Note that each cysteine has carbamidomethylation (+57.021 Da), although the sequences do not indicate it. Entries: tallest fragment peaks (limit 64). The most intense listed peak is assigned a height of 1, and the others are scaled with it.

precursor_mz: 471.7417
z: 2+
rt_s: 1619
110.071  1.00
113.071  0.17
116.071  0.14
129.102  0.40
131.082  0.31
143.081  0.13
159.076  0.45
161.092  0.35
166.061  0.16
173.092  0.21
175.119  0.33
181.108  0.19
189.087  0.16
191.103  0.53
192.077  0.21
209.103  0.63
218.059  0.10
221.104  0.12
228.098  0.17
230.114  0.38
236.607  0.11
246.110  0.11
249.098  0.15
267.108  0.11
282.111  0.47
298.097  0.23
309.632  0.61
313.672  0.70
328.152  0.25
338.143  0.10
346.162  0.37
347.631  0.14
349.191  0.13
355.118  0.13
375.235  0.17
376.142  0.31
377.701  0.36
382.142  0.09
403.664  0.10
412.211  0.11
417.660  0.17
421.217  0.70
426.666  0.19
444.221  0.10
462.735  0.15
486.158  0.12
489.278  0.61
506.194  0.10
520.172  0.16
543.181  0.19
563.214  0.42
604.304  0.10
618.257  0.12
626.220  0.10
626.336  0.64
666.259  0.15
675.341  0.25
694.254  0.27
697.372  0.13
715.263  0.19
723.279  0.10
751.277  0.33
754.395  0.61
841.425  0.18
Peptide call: TSGAHNLSR
Probability: 0.99
Modifications: none
Formula: C37H63N15O14
Error: +1.0 ppm
Stretches of unproven order: L7-S8
What each peak is:
ion	m/z
imm. H	110.071
y5 2+	313.672
y8 2+	421.217
y5	626.336
y7	754.395
y4	489.278
y7 2+	377.701
a2	161.092
y1	175.119
y8	841.425
b3-H2O	228.098
y3	375.235
b2	189.087
precursor-H2O 2+	462.735
y6	697.372
y6 2+	349.191
b3	246.110
y8-H2O 2+	412.211

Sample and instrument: The protein sample was treated with trypsin for digestion. The spectra come from Orbitrap Exploris 480, and fragmentation was by HCD.